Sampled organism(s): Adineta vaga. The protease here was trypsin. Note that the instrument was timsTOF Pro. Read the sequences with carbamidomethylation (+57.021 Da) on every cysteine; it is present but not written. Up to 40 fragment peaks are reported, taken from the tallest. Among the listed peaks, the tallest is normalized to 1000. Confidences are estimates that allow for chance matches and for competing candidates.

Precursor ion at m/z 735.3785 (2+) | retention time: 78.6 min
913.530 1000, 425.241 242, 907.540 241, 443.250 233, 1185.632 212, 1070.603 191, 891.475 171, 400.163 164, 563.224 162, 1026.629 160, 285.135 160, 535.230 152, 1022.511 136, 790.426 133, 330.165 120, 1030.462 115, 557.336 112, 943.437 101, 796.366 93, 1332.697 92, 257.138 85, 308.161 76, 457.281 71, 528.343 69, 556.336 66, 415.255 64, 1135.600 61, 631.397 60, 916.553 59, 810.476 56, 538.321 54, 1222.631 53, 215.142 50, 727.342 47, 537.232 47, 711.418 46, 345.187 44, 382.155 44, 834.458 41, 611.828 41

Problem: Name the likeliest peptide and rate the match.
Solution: HFDYPVYLFLR (prob. 0.99)

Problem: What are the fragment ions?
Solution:
907.540,y7
1185.632,y9
1070.603,y8
400.163,b3
563.224,b4
285.135,b2
535.230,a4
1332.697,y10
257.138,a2
711.418,y5
382.155,b3-H2O

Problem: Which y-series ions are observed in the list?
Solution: y5, y7, y8, y9 and y10.